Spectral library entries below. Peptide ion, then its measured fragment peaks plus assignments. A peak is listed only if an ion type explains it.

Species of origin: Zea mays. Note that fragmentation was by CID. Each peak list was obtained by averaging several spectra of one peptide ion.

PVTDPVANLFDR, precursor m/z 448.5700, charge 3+
120.082 = 0.333 = imm. F
137.060 = 0.167 = y2-NH3++
169.134 = 0.167 = a2+
197.131 = 0.167 = b2+
273.118 = 0.333 = y2-NH3+
290.147 = 0.333 = y2+
413.201 = 0.667 = b4+
437.214 = 0.833 = y3+
510.257 = 1.000 = b5+
550.294 = 0.500 = y4+
609.323 = 0.500 = b6+
647.325 = 0.333 = y5-NH3+
664.341 = 0.667 = y5+
680.360 = 0.333 = b7+
718.356 = 0.667 = y6-NH3+
735.377 = 0.833 = y6+
794.396 = 0.333 = b8+
795.395 = 0.333 = b8+ 13C
Conf.: almost certain, 99%

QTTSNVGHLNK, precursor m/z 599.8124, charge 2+
261.150 = 0.108 = y2+
374.233 = 0.155 = y3+
434.726 = 0.066 = y8++
511.290 = 0.198 = y4+
515.202 = 0.112 = b5-NH3+
551.281 = 0.086 = y5-NH3+
568.311 = 0.682 = y5+
590.797 = 0.638 = prec-H2O++
591.292 = 1.000 = prec-NH3++
614.269 = 0.180 = b6-NH3+
667.378 = 0.378 = y6+
764.395 = 0.111 = y7-NH3+
781.419 = 0.292 = y7+
808.349 = 0.206 = b8-NH3+
851.427 = 0.092 = y8-NH3+
868.450 = 0.345 = y8+
921.430 = 0.084 = b9-NH3+
969.497 = 0.313 = y9+
1035.474 = 0.100 = b10-NH3+
1036.464 = 0.067 = b10-NH3+ 13C
Conf.: almost certain, 99%

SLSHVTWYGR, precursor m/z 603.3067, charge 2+
225.091 = 0.074 = int. SH
288.128 = 0.048 = int. TW
395.192 = 0.037 = y3+
397.208 = 0.121 = a4+
407.192 = 0.206 = b4-H2O+
425.203 = 0.179 = b4+
459.725 = 0.222 = y7++
494.239 = 0.043 = y8-H2O++
496.276 = 0.147 = a5+
503.242 = 0.450 = y8++
524.273 = 0.141 = b5+
550.780 = 0.062 = y9-H2O++
551.291 = 0.048 = y9-H2O++ 13C
551.791 = 0.056 = y9-H2O++ 13C2
559.784 = 0.049 = y9++
581.266 = 0.223 = y4+
594.292 = 0.150 = prec-H2O++
594.802 = 0.035 = prec-H2O++ 13C
607.310 = 0.035 = b6-H2O+
625.325 = 0.112 = b6+
682.322 = 1.000 = y5+
781.385 = 0.932 = y6+
793.389 = 0.058 = b7-H2O+
918.444 = 0.185 = y7+
974.451 = 0.027 = b8+
1005.475 = 0.408 = y8+
Conf.: almost certain, 99%